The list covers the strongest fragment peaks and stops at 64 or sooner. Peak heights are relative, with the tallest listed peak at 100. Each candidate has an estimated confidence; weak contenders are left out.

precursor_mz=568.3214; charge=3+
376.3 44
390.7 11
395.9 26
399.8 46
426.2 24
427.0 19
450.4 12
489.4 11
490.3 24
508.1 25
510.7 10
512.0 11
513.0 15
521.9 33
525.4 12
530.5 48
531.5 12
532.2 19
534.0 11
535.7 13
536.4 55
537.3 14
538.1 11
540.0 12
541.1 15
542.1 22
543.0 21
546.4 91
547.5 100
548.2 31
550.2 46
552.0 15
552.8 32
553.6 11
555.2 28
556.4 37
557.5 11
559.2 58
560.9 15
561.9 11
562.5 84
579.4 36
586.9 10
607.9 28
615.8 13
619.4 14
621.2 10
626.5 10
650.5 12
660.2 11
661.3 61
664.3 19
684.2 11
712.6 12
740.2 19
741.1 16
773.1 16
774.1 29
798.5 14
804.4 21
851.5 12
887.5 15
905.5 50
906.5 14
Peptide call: [TMT6plex]-FIENATHDGLK[TMT6plex]
Match confidence: almost certain
PTMs: a TMT 6/10/11-plex tag on the N-terminus and a TMT 6/10/11-plex tag on K11; Precursor error: -1.9 ppm; Matched intensity: 37%; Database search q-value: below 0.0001; Order taken from the database: F1-I2, N4-A5
Ions assigned: 376.3: y1, 399.8: y5 2+, 450.4: y6 2+, 489.4: y2, 490.3: b2, 521.9: b7 2+, 546.4: y3, 562.5: precursor-H2O 3+, 579.4: b8 2+, 619.4: b3, 661.3: y4, 664.3: b10 2+ or y10 2+, 798.5: y5, 804.4: b5, 887.5: b6-H2O, 905.5: b6, 906.5: b6 13C

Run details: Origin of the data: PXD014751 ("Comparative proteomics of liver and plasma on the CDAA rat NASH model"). Source species: Rattus norvegicus. The sample: strain: Han Wistar (RjHan:WI); time: 12 weeks on diet; diet: CDAA and CSAA animals mixed in one TMT plex. Enzyme: trypsin. Instrument = Orbitrap Fusion Lumos; fragmentation = CID. Expect fragment mass errors of up to 0.5 m/z.